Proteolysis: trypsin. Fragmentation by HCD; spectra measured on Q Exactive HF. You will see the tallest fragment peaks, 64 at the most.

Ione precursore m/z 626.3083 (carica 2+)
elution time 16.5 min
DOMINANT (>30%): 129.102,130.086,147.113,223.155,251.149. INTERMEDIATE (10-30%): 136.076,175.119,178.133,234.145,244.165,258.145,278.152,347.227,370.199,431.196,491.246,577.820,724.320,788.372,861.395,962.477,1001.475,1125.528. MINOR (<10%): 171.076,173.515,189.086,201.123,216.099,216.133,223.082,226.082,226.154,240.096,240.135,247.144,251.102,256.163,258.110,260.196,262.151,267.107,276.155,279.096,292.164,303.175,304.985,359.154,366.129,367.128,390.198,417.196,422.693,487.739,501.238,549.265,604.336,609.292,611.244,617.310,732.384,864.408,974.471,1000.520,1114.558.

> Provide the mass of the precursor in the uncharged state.
That works out to 1250.602 Da: (m/z − 1.00728) × 2.

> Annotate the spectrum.
129.102 y1-H2O; 130.086 y1-NH3; 147.113 y1; 223.155 a2; 251.149 b2; 278.152 y2; 370.199 b3-H2O; 431.196 b7^2+; 487.739 b8^2+; 501.238 y8^2+; 549.265 y9-NH3^2+; 617.310 p-H2O^2+; 861.395 b7; 864.408 y7; 974.471 b8; 1001.475 y8; 1114.558 y9

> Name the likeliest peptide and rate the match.
HLHENTELMK
Posterior probability: 99%

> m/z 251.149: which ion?
The ion b2 gives the peak at m/z 251.149; it corresponds to the first 2 residues (HL), charge 1+.

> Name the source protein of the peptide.
AP-4 complex subunit epsilon-1 (Ap4e1, Q80V94), residues 594 to 603.

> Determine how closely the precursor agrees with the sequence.
Calculation gives m/z 626.3112, hence an error of -4.6 ppm.